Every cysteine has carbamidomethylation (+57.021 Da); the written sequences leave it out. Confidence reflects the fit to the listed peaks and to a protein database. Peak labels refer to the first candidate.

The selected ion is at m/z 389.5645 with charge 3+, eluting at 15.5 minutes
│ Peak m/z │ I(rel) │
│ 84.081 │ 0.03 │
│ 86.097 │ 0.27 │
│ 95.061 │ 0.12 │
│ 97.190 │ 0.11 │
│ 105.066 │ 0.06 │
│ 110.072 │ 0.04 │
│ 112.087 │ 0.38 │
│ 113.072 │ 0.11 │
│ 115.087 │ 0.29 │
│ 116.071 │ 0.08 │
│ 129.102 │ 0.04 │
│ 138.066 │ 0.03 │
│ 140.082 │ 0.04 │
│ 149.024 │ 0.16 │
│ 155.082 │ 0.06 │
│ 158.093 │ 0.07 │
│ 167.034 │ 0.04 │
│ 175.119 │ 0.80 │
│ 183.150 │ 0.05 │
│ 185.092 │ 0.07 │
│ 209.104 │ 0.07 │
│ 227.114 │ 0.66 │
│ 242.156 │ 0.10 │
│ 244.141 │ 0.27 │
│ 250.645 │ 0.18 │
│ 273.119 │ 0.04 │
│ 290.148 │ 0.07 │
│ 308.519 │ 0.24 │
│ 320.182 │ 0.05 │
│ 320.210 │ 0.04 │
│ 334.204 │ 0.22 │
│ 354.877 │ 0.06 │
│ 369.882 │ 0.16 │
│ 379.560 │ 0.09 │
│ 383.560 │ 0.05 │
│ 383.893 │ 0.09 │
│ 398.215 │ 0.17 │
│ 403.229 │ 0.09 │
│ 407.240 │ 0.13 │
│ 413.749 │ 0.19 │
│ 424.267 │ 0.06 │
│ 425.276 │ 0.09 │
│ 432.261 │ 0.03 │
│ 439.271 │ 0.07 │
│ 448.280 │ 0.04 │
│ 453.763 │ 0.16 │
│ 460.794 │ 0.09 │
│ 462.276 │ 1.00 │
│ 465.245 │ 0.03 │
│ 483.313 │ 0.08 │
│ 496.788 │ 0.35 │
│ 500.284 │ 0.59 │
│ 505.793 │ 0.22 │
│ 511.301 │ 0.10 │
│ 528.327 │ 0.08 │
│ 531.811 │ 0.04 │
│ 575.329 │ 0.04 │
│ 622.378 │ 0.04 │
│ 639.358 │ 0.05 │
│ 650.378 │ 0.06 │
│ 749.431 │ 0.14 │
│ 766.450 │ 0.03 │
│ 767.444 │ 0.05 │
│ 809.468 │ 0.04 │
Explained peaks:
ion	m/z
y8(2+)	462.28
y1	175.12
b2-NH3	227.11
y4	500.28
Imm-R-NH3	112.09
b9(2+)	496.79
Imm-L/I	86.10
b2	244.14
y8(3+)	308.52
b6(2+)	334.20
y7(2+)	413.75
y4(2+)	250.65
b4	398.22
y8-NH3(2+)	453.76
b5	511.30
y3	403.23
precursor-NH3(3+)	383.89
y1-NH3	158.09
b8(2+)	439.27
y2	290.15
internal PG	155.08
internal RPGI	424.27
b6-NH3	650.38
precursor-H2O(3+)	383.56
y5-NH3(2+)	320.18
y5-NH3	639.36
y7-NH3	809.47
y2-NH3	273.12
y9-NH3(2+)	531.81
Best match: SRPGIRPLDR (prob. 99%)
Formula: C49H87N19O14
Calculated mass: 1165.6680 Da
Share of listed intensity explained: 69%
Cleavages seen: 8 of 9
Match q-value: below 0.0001
Stretches of unproven order: S1-R2

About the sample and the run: Protease: trypsin. The instrument in this experiment was Q Exactive HF.